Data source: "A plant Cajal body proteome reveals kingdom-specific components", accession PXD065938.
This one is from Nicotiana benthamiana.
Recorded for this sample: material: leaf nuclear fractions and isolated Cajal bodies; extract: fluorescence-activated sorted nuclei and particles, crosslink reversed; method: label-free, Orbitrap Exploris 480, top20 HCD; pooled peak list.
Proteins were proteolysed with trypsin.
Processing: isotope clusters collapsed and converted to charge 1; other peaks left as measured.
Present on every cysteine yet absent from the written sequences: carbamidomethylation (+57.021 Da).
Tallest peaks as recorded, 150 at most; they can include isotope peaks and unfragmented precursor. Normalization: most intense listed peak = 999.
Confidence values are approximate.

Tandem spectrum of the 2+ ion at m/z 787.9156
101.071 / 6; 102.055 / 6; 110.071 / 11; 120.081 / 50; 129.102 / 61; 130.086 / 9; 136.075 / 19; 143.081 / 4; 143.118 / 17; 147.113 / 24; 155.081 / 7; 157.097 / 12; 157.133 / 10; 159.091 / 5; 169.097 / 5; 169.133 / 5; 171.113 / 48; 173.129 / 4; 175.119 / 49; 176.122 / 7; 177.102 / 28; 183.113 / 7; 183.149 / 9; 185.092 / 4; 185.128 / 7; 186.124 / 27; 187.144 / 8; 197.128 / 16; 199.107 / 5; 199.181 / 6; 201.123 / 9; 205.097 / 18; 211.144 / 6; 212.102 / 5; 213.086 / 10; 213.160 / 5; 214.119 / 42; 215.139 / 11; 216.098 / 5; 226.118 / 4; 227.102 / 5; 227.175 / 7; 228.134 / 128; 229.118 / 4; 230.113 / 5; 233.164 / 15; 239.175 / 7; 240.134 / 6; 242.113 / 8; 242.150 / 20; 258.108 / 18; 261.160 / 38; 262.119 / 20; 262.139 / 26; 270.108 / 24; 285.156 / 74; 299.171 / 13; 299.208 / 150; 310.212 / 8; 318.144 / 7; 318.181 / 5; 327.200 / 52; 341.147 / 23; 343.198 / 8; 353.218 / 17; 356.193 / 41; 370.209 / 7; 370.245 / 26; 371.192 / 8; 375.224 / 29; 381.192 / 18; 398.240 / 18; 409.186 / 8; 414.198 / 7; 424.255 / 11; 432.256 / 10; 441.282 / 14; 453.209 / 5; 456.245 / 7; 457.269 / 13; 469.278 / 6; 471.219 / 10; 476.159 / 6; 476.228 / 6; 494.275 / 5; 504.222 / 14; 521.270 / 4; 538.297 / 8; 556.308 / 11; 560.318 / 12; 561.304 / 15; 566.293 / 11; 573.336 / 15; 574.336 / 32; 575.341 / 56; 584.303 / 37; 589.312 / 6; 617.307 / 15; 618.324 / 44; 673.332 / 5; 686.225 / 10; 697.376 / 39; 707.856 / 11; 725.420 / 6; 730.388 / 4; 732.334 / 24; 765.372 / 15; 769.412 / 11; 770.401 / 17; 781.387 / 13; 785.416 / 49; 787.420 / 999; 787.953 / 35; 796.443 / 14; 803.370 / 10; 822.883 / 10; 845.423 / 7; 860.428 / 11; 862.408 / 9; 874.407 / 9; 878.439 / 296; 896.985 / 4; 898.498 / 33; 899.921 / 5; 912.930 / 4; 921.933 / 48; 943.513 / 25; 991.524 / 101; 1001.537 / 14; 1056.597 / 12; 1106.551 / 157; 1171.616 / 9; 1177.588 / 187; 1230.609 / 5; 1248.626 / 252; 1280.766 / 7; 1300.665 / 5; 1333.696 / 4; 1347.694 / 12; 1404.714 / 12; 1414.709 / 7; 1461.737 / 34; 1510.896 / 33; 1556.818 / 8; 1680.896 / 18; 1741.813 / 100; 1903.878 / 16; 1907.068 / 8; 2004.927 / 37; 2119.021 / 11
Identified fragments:
147.113 y1
262.139 y2
375.224 y3
561.304 y4
618.324 y5
781.387 y6
878.439 y7
991.524 y8
1106.551 y9
1177.588 y10
1248.626 y11
1347.694 y12
1404.714 y13
1461.737 y14
171.113 b2
228.134 b3
327.200 b4
398.240 b5
469.278 b6
584.303 b7
129.102 y1-H2O
130.086 y1-NH3
860.428 y7-H2O
1230.609 y11-H2O
566.293 b7-H2O
143.118 a2
299.208 a4
370.245 a5
441.282 a6
556.308 a7
143.081 int(AA)
157.097 int(GV)
183.149 int(LP-CO)
201.123 int(DL-CO)
211.144 int(LP)
214.119 int(GGV)
229.118 int(DL)
242.150 int(VAA)
258.108 int(AAD)
285.156 int(GGVA)
299.171 int(GVAA)
318.144 int(PYG)
371.192 int(AADL)
504.222 int(PYGW)
617.307 int(PYGWI)
732.334 int(PYGWID)
136.075 Y immonium
159.091 W immonium
Peptide call: IGGVAADLPYGWIDK
P(correct): 0.99
Modifications: none; Chemical formula: C74H111N17O21; Calculated monoisotopic mass: 1573.8140 Da; Error: +1.7 ppm; Matched intensity: 46%; Bond coverage: 14 of 14; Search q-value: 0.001; Protein match: NAD(P)H-quinone oxidoreductase subunit H, chloroplastic (ndhH, Q3C1P8); Residues: 160-174; Precursor neutral mass: 1573.817 Da; Residues whose order the peaks leave open: none